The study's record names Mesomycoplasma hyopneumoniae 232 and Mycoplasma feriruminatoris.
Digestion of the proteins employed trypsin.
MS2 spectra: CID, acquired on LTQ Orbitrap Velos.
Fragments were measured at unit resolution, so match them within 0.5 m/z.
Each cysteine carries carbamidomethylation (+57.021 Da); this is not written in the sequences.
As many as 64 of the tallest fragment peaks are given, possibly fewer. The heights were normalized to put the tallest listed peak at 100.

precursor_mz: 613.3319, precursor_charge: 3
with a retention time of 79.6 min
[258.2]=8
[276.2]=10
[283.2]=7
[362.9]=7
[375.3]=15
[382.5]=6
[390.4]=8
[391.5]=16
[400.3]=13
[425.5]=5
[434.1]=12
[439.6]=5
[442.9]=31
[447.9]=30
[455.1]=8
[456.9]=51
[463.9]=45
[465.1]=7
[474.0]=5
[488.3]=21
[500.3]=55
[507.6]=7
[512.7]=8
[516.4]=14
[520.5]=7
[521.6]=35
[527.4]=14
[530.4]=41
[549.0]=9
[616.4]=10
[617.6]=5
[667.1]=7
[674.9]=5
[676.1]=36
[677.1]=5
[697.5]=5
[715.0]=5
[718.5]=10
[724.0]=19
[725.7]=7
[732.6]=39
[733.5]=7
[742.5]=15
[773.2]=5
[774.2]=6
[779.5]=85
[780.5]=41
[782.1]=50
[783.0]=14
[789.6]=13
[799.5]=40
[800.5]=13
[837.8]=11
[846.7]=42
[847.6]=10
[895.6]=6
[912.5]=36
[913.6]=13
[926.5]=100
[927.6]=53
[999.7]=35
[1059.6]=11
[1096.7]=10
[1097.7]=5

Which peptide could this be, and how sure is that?
QRIESQGLFYQLVEK
Reliability: 0.99

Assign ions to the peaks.
y2 (276.2) | y3 (375.3) | y4 (488.3) | y5 (616.4) | y6 (779.5) | y6^2 (390.4) | y7 (926.5) | y7^2 (463.9) | y8^2 (520.5) | y9 (1096.7) | y9^2 (549.0) | b4 (527.4) | b6 (742.5) | b7 (799.5) | b7^2 (400.3) | b8 (912.5) | b8^2 (456.9) | b9 (1059.6) | b9^2 (530.4) | b11^2 (676.1) | b12^2 (732.6) | b13^2 (782.1) | b14^2 (846.7) | y2-H2O (258.2) | b8-NH3 (895.6) | b8-H2O^2 (447.9) | b13-H2O^2 (773.2) | y5 isotope (617.6) | y6 isotope (780.5) | b7 isotope (800.5) | b8 isotope (913.6) | y7 isotope (927.6) | y9 isotope (1097.7)

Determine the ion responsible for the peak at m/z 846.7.
The peak at m/z 846.7 is assigned to b14^2, which represents the first 14 residues (QRIESQGLFYQLVE), charge 2+.

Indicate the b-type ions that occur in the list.
b4, b6, b7, b8, b9, b11, b12, b13 and b14.

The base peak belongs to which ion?
Ion: y7. m/z: 926.5. Corresponds to the last 7 residues (FYQLVEK), charge 1+.